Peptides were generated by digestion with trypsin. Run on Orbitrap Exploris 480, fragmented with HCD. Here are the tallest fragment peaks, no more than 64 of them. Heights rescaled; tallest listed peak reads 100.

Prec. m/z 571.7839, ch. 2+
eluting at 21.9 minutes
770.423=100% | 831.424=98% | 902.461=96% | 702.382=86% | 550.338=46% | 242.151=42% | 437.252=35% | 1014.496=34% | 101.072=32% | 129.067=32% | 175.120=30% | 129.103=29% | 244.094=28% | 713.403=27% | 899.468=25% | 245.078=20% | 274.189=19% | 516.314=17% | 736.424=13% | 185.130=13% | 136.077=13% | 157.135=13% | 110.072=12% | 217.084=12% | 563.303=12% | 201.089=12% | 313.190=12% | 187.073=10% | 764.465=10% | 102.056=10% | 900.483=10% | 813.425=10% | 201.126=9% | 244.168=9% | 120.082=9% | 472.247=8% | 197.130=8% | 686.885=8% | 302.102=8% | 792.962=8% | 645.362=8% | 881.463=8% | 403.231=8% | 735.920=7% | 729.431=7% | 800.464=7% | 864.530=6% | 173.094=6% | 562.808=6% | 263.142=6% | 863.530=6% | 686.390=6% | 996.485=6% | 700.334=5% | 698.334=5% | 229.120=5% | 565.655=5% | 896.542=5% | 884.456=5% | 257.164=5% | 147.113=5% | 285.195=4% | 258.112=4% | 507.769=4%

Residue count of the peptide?
A total of 10 residues.

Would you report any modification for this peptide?
Modifications to report: none.

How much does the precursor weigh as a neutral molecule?
First m/z − 1.00728, then × 2: 1141.553 Da.

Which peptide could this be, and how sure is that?
GADEGYIYVR (good, 90%)

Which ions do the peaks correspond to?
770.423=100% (y6) | 831.424=98% (none) | 902.461=96% (none) | 702.382=86% (none) | 550.338=46% (y4) | 242.151=42% (none) | 437.252=35% (y3) | 1014.496=34% (y8) | 101.072=32% (a2) | 129.067=32% (b2) | 175.120=30% (y1) | 129.103=29% (none) | 244.094=28% (b3) | 713.403=27% (y5) | 899.468=25% (y7) | 245.078=20% (none) | 274.189=19% (y2) | 516.314=17% (none) | 736.424=13% (none) | 185.130=13% (none) | 136.077=13% (Imm-Y) | 157.135=13% (none) | 110.072=12% (none) | 217.084=12% (none) | 563.303=12% (none) | 201.089=12% (none) | 313.190=12% (none) | 187.073=10% (none) | 764.465=10% (none) | 102.056=10% (Imm-E) | 900.483=10% (none) | 813.425=10% (none) | 201.126=9% (none) | 244.168=9% (none) | 120.082=9% (none) | 472.247=8% (none) | 197.130=8% (none) | 686.885=8% (none) | 302.102=8% (int. DEG) | 792.962=8% (none) | 645.362=8% (none) | 881.463=8% (y7-H2O) | 403.231=8% (none) | 735.920=7% (none) | 729.431=7% (none) | 800.464=7% (none) | 864.530=6% (none) | 173.094=6% (none) | 562.808=6% (none) | 263.142=6% (none) | 863.530=6% (none) | 686.390=6% (none) | 996.485=6% (y8-H2O) | 700.334=5% (none) | 698.334=5% (none) | 229.120=5% (none) | 565.655=5% (none) | 896.542=5% (none) | 884.456=5% (none) | 257.164=5% (y2-NH3) | 147.113=5% (none) | 285.195=4% (none) | 258.112=4% (none) | 507.769=4% (none)

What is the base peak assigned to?
m/z 770.423, ion y6, the last 6 residues (GYIYVR), charge 1+.

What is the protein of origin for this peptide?
NADH-quinone oxidoreductase subunit NuoF (nuoF, A0A6N7IMZ9, Desulfofundulus thermobenzoicus), residues 281 to 290 (other genes whose proteins hold it: 2).

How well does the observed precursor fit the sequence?
The calculated m/z equals 571.7775; accordingly, the error equals +11.2 ppm.

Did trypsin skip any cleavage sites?
Missed cleavages: none.